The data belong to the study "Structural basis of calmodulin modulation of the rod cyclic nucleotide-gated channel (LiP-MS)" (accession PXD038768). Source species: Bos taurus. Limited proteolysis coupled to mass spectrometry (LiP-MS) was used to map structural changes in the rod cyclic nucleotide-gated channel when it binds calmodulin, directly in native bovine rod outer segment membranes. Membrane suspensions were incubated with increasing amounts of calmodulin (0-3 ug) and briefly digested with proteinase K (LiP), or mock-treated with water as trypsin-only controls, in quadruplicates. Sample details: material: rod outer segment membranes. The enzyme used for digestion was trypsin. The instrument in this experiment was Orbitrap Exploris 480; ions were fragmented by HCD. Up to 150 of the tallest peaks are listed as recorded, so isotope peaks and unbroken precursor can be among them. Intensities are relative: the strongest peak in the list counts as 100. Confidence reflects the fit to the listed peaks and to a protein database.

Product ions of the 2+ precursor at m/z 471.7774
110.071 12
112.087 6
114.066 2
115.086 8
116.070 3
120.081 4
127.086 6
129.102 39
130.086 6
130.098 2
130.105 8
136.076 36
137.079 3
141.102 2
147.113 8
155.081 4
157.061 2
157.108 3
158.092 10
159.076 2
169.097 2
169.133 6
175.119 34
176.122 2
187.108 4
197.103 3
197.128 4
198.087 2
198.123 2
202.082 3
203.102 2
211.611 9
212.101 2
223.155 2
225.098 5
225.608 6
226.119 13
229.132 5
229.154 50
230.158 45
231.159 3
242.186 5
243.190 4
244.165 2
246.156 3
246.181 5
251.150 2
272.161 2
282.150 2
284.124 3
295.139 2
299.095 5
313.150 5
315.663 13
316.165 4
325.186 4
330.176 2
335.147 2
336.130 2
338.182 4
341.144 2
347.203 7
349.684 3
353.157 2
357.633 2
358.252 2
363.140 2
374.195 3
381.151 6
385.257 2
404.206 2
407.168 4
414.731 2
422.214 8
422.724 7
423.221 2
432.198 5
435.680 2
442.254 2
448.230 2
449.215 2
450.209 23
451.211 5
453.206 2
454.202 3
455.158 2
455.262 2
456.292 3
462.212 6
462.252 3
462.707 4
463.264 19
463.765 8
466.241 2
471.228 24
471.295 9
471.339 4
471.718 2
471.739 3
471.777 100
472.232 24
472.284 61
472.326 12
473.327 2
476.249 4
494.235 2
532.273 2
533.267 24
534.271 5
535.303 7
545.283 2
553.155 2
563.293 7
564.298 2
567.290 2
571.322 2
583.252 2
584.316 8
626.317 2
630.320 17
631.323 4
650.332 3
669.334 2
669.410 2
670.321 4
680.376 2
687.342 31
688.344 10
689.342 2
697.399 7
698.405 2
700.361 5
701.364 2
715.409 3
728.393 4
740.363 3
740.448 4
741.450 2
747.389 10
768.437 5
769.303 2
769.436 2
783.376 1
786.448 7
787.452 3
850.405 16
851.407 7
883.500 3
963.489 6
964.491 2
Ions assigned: 471.777 -> parent^2+, 175.119 -> y1, 463.264 -> parent-NH3^2+, 158.092 -> y1-NH3, 463.765 -> parent-NH3^2+ isotope, 584.316 -> b5, 786.448 -> y7, 697.399 -> b6, 112.087 -> imm R-NH3, 229.132 -> y2-NH3, 768.437 -> b7, 157.108 -> y1-H2O, 715.409 -> y6, 454.202 -> b4-NH3, 246.156 -> y2, 787.452 -> y7 isotope, 769.436 -> b7 isotope, 669.410 -> a6, 680.376 -> b6-NH3, 567.290 -> b5-NH3, 698.405 -> b6 isotope, 176.122 -> y1 isotope
Sequences that fit:
1. RAQDILAR (0.98)
Modifications: none
Chemical formula: C39H71N15O12
Calculated mass: 941.5407 Da
Precursor mass error: -0.4 ppm
Cleavages seen: 5 of 7
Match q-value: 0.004
From protein: Sodium/potassium-transporting ATPase subunit alpha-2 (ATP1A2, A2VDL6)
Observed mass: 941.540 Da